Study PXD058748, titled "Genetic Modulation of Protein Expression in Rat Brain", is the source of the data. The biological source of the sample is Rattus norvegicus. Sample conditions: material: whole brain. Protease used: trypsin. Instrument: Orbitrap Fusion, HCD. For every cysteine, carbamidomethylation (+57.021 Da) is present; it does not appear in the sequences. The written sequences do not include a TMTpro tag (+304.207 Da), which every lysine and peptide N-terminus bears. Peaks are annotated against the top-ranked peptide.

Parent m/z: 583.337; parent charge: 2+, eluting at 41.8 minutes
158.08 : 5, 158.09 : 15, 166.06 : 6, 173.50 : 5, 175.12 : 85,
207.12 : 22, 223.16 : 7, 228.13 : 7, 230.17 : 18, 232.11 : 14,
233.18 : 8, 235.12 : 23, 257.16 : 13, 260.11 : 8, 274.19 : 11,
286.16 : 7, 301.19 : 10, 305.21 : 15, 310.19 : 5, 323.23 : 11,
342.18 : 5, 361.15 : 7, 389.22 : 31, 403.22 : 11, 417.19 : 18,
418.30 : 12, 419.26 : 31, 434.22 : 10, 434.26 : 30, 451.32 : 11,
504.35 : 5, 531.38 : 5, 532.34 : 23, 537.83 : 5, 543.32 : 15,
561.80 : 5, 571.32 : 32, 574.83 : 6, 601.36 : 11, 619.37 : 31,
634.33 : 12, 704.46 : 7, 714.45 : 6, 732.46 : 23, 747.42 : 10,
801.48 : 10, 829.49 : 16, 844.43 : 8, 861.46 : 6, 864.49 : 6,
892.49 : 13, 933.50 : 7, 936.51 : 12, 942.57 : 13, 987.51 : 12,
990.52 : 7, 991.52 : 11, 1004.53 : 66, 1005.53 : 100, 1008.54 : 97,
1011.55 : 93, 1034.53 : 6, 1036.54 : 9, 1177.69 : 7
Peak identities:
y1 +R 175.12
y2 +V 274.19
y3 +C 434.22
y5 +SL 634.33
y6 +I 747.42
b1 +N 419.26
b2 +I 532.34
b3 +S 619.37
b4 +L 732.46
b5 +C 892.49
y1-NH3 158.09
y2-NH3 257.16
y3-NH3 417.19
b3-H2O 601.36
b4-H2O 714.45
a2 504.35
a4 704.46
a5 864.49
p-NH3^2+ 574.83
int(SLC) 361.15
intact tag 305.21
Ranked matches:
- NISLCVR - 99%
PTMs: only the fixed ones
Formula: C43[13C]7H89N13[15N]2O14S
Monoisotopic mass: 1164.6610 Da
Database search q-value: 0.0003